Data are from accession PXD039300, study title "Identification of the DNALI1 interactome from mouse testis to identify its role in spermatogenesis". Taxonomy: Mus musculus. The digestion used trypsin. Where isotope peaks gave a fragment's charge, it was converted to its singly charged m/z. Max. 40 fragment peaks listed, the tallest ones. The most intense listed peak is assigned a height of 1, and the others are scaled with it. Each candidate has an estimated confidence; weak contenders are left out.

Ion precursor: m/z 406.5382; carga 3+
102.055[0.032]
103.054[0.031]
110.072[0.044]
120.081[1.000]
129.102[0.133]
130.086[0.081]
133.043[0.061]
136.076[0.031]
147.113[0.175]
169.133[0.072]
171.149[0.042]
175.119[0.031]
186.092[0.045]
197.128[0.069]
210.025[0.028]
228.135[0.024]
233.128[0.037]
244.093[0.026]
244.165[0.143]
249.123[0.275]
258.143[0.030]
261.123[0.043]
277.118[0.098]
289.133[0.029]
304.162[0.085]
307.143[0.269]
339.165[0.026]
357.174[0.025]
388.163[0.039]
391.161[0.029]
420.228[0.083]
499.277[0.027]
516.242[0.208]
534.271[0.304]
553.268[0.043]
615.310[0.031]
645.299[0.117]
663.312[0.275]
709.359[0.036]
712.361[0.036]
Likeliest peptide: VVVTMEHC[+71.0371]TK
Estimated confidence: very low, 25%
Also possible: PVSATGAEDKDK (very low, 10%)
Neutral mass: 1216.593 Da
Ions assigned, assuming the first:
102.055,imm(E)
110.072,imm(H)
129.102,y_1-H2O
130.086,y_1-NH3
147.113,y_1
171.149,a_2